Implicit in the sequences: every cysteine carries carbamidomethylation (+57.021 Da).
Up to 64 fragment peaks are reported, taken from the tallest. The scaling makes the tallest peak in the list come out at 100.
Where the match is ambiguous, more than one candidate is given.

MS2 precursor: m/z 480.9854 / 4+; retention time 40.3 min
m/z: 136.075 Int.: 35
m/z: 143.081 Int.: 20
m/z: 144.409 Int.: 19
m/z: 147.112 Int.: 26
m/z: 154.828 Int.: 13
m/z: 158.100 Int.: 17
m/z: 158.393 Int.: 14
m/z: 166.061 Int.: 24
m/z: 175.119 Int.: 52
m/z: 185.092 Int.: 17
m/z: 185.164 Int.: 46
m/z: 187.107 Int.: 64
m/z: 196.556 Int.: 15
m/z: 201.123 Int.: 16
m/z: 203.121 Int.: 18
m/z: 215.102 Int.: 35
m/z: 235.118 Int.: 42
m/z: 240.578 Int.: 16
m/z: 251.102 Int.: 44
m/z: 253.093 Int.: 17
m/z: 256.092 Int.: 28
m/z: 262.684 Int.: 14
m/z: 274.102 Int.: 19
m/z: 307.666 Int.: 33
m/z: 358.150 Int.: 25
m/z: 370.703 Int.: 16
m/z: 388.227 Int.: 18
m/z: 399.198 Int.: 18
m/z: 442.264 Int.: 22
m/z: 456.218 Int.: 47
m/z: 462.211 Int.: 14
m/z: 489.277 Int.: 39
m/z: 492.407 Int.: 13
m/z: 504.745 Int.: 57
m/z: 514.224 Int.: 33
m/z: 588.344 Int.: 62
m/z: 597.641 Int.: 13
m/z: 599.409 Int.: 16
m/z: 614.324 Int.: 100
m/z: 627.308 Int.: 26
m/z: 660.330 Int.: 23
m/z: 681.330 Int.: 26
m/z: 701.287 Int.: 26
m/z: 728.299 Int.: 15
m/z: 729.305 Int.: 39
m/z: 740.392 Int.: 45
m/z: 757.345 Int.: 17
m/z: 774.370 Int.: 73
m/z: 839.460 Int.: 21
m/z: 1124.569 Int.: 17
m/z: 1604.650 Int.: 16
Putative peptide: IVYGHLDDPHNQEIDR (strong, 90%)
Molecular formula: C83H125N25O28
Theoretical neutral mass: 1919.9126 Da
Precursor error: -0.0 ppm
Matched intensity: 25%
Cleavages seen: 5 of 15
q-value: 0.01
Protein's organism: Sparus aurata
Observed mass: 1919.912 Da
Residues whose order the peaks leave open: I1-D8, Q12-D15
What each peak is:
136.08: immonium Y
175.12: y1
185.16: a2
358.15: internal YGH
456.22: y7(2+)
504.75: y8(2+)
660.33: y5
757.35: y6-NH3
774.37: y6

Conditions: Organism(s): Sparus aurata. Conditions of this sample: material: liver; trial: overcrowding; time: 54 days. Digestion of the proteins employed trypsin. Spectrometer: Q Exactive.